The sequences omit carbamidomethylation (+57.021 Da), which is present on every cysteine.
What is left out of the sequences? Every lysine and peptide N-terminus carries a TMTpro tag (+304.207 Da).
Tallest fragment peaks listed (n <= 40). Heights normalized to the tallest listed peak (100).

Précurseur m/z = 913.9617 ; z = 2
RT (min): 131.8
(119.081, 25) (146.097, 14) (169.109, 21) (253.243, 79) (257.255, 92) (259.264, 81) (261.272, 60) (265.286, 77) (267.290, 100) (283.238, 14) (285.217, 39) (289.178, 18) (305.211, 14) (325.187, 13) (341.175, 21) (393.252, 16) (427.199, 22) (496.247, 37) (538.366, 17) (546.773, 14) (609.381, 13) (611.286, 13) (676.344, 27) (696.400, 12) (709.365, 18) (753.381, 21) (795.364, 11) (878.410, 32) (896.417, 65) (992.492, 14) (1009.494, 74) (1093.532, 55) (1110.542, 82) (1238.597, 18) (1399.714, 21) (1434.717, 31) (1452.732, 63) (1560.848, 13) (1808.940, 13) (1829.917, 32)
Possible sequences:
#1 ACGDSTLTQITAGLD, probability 85%
#2 something else, probability 15%
Modified residues: only the fixed ones | Chemical formula: C69[13C]7H128N18[15N]2O29S | Calculated monoisotopic mass: 1825.9052 Da | Bond coverage: 6 of 14 | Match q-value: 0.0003 | Protein match: Guanine nucleotide binding protein (G protein), beta 2 (Gnb2, A0A8C2MIA9) | Measured neutral mass: 1825.909 Da | Stretches of unproven order: A1-S5, I10-T11, A12-D15
Peak annotations: 795.36 = b5; 896.42 = b6; 1009.49 = b7; 1110.54 = b8; 1238.60 = b9; 1434.72 = b11-H2O; 1452.73 = b11

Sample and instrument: The sample was obtained from Cricetulus griseus. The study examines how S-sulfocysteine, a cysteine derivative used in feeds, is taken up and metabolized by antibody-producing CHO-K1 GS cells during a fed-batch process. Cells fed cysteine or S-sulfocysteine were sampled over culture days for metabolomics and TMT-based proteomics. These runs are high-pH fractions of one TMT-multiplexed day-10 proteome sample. Experimental condition: run type: fraction series; strain: CHO-K1 GS; material: cells; extract: tryptic peptides, high pH reversed-phase fraction; fraction: fraction 2. The digesting enzyme was trypsin. For these measurements the instrument was timsTOF Pro.